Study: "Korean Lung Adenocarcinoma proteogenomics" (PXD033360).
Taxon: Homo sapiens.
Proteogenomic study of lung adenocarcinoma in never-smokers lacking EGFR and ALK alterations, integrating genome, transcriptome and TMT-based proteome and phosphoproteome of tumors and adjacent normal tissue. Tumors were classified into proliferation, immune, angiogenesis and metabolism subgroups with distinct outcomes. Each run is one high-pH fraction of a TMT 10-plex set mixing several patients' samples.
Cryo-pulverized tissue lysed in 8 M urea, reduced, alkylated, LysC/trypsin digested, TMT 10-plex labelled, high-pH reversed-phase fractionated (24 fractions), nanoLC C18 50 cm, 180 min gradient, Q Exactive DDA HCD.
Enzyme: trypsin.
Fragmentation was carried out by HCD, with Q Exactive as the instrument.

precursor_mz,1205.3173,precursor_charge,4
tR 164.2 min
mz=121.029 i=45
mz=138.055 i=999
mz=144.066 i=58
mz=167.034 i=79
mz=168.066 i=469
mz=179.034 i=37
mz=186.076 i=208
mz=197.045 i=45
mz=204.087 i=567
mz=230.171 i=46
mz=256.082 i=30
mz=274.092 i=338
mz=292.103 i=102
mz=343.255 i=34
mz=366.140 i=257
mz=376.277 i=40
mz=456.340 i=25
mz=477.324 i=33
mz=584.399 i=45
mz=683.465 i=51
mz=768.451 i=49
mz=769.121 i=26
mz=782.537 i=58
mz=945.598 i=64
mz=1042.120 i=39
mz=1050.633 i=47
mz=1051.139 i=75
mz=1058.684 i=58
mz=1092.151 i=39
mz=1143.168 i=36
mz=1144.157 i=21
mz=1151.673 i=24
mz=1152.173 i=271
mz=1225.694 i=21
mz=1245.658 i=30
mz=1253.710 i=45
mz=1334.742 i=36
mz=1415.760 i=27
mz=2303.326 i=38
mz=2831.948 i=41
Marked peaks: 376.28 y1 +K[TMT6plex], 477.32 y2 +T, 343.26 b1 +[TMT6plex]-L, 456.34 b2 +L, 584.40 b3 +Q, 683.47 b4 +V, 782.54 b5 +V, 945.60 b6 +Y, 1058.68 b7 +L, 138.06 ox HexNAc fragment, 144.07 ox HexNAc fragment, 168.07 ox HexNAc-2H2O, 186.08 ox HexNAc-H2O, 204.09 ox HexNAc, 366.14 ox HexHexNAc, 768.45 Y1(3+), 1050.63 Y0(2+), 1152.17 Y1(2+), 1253.71 Y2(2+), 1334.74 Y3(2+), 1415.76 Y4(2+), 2303.33 Y1, 230.17 cleaved tag, 1051.14 Y0(2+) isotope
Suggested sequence: [TMT6plex]-LLQVVYLHSNNITK[TMT6plex] carrying about 2718 Da of N-glycan of unsettled composition
Probability: 90%
Precursor neutral mass: 4817.240 Da